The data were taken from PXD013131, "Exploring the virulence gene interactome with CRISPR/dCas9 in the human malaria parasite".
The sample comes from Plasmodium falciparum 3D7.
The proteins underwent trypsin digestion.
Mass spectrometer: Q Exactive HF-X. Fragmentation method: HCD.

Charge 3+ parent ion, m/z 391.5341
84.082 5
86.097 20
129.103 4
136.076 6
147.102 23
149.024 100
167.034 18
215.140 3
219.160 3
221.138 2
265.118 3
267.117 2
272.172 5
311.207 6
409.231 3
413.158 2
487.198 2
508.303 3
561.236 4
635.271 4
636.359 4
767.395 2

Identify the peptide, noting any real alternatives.
IEYMQVHPR
Estimated probability: 99%
Competing matches: n/a

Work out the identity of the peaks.
86.097,imm(L/I)
136.076,imm(Y)
272.172,y2
636.359,y5
508.303,y4
215.140,a2
409.231,y3
767.395,y6